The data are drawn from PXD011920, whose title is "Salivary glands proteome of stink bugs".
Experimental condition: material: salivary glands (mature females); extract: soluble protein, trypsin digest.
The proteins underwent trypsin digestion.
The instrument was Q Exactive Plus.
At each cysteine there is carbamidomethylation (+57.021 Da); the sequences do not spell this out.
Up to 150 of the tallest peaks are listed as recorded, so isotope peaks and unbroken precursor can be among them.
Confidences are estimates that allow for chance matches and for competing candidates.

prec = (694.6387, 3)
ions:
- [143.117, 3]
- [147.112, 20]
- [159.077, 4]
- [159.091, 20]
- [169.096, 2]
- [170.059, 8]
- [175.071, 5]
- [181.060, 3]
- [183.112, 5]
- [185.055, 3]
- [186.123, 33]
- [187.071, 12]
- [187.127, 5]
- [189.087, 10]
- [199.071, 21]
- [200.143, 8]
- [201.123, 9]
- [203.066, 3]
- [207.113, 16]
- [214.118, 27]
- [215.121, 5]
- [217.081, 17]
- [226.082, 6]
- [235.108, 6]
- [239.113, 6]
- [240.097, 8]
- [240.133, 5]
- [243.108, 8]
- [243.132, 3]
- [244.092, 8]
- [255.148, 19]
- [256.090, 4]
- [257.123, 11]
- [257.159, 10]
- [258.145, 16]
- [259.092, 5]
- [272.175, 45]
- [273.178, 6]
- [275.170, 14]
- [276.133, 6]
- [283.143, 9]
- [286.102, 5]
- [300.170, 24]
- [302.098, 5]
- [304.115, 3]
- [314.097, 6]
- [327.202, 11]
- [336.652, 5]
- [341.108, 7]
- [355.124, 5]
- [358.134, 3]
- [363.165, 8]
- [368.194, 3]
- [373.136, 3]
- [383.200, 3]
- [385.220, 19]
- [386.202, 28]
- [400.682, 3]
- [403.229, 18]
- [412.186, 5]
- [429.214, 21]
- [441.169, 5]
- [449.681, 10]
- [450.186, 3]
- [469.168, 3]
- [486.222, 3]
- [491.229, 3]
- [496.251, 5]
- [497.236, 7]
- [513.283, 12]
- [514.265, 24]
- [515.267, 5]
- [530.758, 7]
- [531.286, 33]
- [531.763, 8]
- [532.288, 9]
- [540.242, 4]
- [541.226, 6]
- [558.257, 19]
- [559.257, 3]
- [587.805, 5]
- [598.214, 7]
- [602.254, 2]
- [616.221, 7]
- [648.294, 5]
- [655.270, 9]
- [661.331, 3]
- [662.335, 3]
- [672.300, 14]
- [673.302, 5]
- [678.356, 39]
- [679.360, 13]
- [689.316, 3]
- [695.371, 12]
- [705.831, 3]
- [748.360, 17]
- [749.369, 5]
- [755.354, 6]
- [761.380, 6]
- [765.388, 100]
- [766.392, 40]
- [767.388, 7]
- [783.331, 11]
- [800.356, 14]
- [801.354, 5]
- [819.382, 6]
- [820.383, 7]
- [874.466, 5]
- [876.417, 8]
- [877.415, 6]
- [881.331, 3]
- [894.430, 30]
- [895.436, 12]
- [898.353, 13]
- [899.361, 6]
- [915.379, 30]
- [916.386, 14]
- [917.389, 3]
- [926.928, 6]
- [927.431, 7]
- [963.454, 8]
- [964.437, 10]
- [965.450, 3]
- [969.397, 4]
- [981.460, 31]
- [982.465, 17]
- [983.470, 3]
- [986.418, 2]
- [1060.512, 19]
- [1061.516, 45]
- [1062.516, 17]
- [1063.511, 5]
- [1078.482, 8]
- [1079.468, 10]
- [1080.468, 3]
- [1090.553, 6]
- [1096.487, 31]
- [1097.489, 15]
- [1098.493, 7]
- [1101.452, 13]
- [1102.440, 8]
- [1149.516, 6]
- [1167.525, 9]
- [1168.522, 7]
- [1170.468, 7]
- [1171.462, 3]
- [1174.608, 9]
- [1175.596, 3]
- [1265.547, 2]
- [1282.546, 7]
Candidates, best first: {"WLEENQDADSESFQQQK": "confident, 99%"}
Elemental formula: C88H128N24O35
Theoretical neutral mass: 2080.8974 Da
Mass error: -1.5 ppm
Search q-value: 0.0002
Residues whose order the peaks leave open: W1-L2
Assignments:
m/z 147.112: y_1
m/z 275.170: y_2
m/z 403.229: y_3
m/z 531.286: y_4
m/z 678.356: y_5
m/z 765.388: y_6
m/z 383.200: y_6++
m/z 894.430: y_7
m/z 981.460: y_8
m/z 491.229: y_8++
m/z 1096.487: y_9
m/z 1167.525: y_10
m/z 1282.546: y_11
m/z 300.170: b_2
m/z 429.214: b_3
m/z 558.257: b_4
m/z 672.300: b_5
m/z 800.356: b_6
m/z 915.379: b_7
m/z 986.418: b_8
m/z 1101.452: b_9
m/z 257.159: y_2-H2O
m/z 258.145: y_2-NH3
m/z 385.220: y_3-H2O
m/z 386.202: y_3-NH3
m/z 514.265: y_4-NH3
m/z 661.331: y_5-NH3
m/z 748.360: y_6-NH3
m/z 876.417: y_7-H2O
m/z 963.454: y_8-H2O
m/z 964.437: y_8-NH3
m/z 1078.482: y_9-H2O
m/z 1079.468: y_9-NH3
m/z 1149.516: y_10-H2O
m/z 540.242: b_4-H2O
m/z 655.270: b_5-NH3
m/z 783.331: b_6-NH3
m/z 898.353: b_7-NH3
m/z 969.397: b_8-NH3
m/z 1170.468: b_10-H2O
m/z 272.175: a_2
m/z 159.077: internal DA-CO
m/z 175.071: internal DS-CO
m/z 185.055: internal DS-H2O
m/z 187.071: internal DA
m/z 189.087: internal SE-CO
m/z 199.071: internal SE-H2O
m/z 203.066: internal DS
m/z 207.113: internal SF-CO
m/z 217.081: internal SE
m/z 226.082: internal EN-H2O
m/z 235.108: internal SF
m/z 243.108: internal NQ
m/z 243.132: internal LE
m/z 244.092: internal EN
m/z 257.123: internal QQ
m/z 259.092: internal EE
m/z 276.133: internal FQ
m/z 286.102: internal SES-H2O
m/z 302.098: internal DAD
m/z 304.115: internal SES
m/z 355.124: internal EEN-H2O
m/z 358.134: internal NQD
m/z 363.165: internal SFQ
m/z 373.136: internal EEN
m/z 486.222: internal LEEN
m/z 159.091: immonium W
m/z 273.178: a_2 13C
m/z 515.267: y_4-NH3 13C
m/z 532.288: y_4 13C
m/z 559.257: b_4 13C
m/z 673.302: b_5 13C
m/z 679.360: y_5 13C
m/z 749.369: y_6-NH3 13C
m/z 766.392: y_6 13C
m/z 767.388: y_6 13C2
m/z 801.354: b_6 13C
m/z 877.415: y_7-H2O 13C
m/z 895.436: y_7 13C
m/z 899.361: b_7-NH3 13C
m/z 916.386: b_7 13C
m/z 917.389: b_7 13C2
m/z 982.465: y_8 13C
m/z 983.470: y_8 13C2
m/z 1080.468: y_9-NH3 13C
m/z 1097.489: y_9 13C
m/z 1098.493: y_9 13C2
m/z 1168.522: y_10 13C
m/z 1171.462: b_10-H2O 13C